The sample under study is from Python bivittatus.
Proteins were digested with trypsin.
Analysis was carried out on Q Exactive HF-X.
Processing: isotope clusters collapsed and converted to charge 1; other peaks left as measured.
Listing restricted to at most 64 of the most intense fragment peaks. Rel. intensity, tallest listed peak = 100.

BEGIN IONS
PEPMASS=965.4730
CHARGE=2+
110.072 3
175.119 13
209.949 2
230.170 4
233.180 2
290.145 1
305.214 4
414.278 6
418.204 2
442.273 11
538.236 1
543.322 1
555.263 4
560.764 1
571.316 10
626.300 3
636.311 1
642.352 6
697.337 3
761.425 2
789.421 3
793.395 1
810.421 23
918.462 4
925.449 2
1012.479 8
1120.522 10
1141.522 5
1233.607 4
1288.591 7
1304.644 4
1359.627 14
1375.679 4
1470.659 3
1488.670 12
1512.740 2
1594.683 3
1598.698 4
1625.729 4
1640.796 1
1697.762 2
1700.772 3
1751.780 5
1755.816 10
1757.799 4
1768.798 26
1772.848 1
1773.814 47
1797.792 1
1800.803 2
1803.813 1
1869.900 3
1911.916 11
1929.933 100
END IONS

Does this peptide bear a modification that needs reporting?
Yes, this peptide has a TMTpro tag on the N-terminus.

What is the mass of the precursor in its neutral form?
Evaluating 2 × (m/z − 1.00728) gives 1928.931 Da.

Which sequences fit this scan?
[TMTpro]-HEAFESDLAAHQDR
Confidence: 99%
Lower-ranked matches: nothing close

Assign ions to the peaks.
175.119 = y1 +R; 290.145 = y2 +D; 418.204 = y3 +Q; 555.263 = y4 +H; 626.300 = y5 +A; 697.337 = y6 +A; 810.421 = y7 +L; 925.449 = y8 +D; 1012.479 = y9 +S; 1141.522 = y10 +E; 1288.591 = y11 +F; 1359.627 = y12 +A; 1488.670 = y13 +E; 442.273 = b1 +[TMTpro]-H; 571.316 = b2 +E; 642.352 = b3 +A; 789.421 = b4 +F; 918.462 = b5 +E; 1120.522 = b7 +SD; 560.764 = b7++; 1233.607 = b8 +L; 1304.644 = b9 +A; 1375.679 = b10 +A; 1512.740 = b11 +H; 1640.796 = b12 +Q; 1755.816 = b13 +D; 538.236 = y4-NH3; 793.395 = y7-NH3; 1470.659 = y13-H2O; 414.278 = a1; 543.322 = a2; 761.425 = a4; 1929.933 = prec; 110.072 = H immonium; 305.214 = intact tag

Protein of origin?
Alpha-actinin-1 isoform X4 (ACTN1, A0A9F2QB36), residues 437 to 450; it is shared, with other genes numbering 2.

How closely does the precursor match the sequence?
The m/z calculates to 965.4723, so the error is +0.7 ppm.

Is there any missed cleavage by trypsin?
No missed cleavages.